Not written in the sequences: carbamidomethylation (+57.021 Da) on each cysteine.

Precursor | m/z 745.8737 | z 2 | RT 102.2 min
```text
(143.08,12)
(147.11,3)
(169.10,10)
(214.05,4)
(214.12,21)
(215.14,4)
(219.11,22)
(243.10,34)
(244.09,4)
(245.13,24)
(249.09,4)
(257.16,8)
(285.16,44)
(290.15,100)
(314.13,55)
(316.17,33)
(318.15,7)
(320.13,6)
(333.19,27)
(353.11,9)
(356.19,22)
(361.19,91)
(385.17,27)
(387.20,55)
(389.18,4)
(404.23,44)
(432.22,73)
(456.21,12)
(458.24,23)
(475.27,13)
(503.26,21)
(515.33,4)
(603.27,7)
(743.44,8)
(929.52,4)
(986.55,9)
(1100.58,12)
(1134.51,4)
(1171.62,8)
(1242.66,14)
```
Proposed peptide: TM[+15.9949]AANGWEVIQVR, fairly high
Formula: C64H103N19O20S | Error: -1.3 ppm | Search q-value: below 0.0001 | Neutral mass: 1489.733 Da | Order not shown by the fragments: T1-M2, E8-V9, I10-R13
Peak identities:
y11 1242.66
y9 1100.58
y8 986.55
y2-NH3 257.16
y10 1171.62
y6 743.44
b3 320.13
y7 929.52
b2 249.09
y4 515.33

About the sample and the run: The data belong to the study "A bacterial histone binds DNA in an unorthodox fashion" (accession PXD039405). Conditions of this sample: organism: Bdellovibrio bacteriovorus; material: cells; extract: whole cell extract; method: Q Exactive, HCD, 120 min gradient. Protease used: trypsin. Precursors were fragmented using HCD.